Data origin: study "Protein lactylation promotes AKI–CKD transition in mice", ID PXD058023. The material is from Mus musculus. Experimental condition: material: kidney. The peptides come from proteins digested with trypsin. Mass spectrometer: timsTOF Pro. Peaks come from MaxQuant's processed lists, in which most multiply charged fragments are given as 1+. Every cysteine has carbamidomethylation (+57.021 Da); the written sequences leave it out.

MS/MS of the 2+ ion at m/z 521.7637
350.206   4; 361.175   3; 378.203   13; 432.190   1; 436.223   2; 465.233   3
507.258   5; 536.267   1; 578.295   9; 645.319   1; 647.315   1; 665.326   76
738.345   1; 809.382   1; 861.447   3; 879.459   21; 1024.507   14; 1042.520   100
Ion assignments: 436.223 -> y4 | 507.258 -> y5 | 578.295 -> y6 | 665.326 -> y7 | 879.459 -> y8 | 378.203 -> b2 | 465.233 -> b3 | 536.267 -> b4 | 738.345 -> b6 | 809.382 -> b7 | 647.315 -> y7-H2O | 861.447 -> y8-H2O | 361.175 -> b2-NH3 | 350.206 -> a2 | 1042.520 -> precursor
ID: YK[hydroxyisobutyryl]SAAMASK (fairly confident, 90%)
Calculated mass: 1041.5165 Da
Mass error: -3.5 ppm
Bond coverage: 7 of 8
From protein: UDP-glucuronosyltransferase 3A2 (Ugt3a2, Q8JZZ0)
Position in protein: 433-441
Precursor neutral mass: 1041.513 Da